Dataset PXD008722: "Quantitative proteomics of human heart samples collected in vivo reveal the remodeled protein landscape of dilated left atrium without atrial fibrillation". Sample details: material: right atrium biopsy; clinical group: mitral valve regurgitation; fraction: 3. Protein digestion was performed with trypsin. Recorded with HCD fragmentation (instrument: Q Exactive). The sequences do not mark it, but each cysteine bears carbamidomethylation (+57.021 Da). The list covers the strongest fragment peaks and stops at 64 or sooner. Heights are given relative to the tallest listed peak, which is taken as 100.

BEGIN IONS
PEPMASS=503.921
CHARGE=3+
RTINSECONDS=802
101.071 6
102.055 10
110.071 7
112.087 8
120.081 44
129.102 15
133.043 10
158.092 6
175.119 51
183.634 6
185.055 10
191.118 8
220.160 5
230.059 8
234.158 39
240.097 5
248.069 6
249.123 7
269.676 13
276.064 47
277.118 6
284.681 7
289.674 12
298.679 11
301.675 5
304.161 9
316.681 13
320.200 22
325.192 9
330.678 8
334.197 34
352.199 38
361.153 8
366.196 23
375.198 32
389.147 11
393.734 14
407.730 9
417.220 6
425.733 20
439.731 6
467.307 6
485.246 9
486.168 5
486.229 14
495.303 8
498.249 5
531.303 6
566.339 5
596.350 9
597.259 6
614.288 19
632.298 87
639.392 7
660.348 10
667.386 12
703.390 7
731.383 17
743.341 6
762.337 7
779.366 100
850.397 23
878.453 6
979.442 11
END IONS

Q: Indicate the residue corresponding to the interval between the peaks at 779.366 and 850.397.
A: The gap equals 71.031 and corresponds to alanine (A), which has a residue mass of 71.037.

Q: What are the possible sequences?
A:
1. RKVM(+15.99)EAFEQAER 0.99

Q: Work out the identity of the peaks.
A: y_1 175.12 | y_2 304.16 | y_3 375.20 | y_5 632.30 | y_6 779.37 | y_7 850.40 | y_8 979.44 | b_4 531.30 | b_5 660.35 | b_5²⁺ 330.68 | b_6 731.38 | b_6²⁺ 366.20 | b_7 878.45 | b_7²⁺ 439.73 | y_1-NH3 158.09 | y_4-H2O 485.25 | y_4-NH3 486.23 | y_5-H2O 614.29 | y_6-NH3 762.34 | b_3-H2O²⁺ 183.63 | b_4-CH4SO 467.31 | b_5-CH4SO 596.35 | b_6-CH4SO 667.39 | a_6 703.39 | int FE-CO 249.12 | int FE 277.12 | Q immonium 101.07 | E immonium 102.06 | R-NH3 immonium 112.09 | F immonium 120.08

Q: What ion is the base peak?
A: The identity of the m/z 779.366 peak is y_6: the last 6 residues (FEQAER), charge 1+.

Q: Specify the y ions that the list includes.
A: y1, y2, y3, y5, y6, y7 and y8.

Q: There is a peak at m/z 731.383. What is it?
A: The peak at m/z 731.383 comes from b_6, that is, the first 6 residues (RKVMEA), charge 1+.

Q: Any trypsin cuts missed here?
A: Missed after R1 and K2; count 2.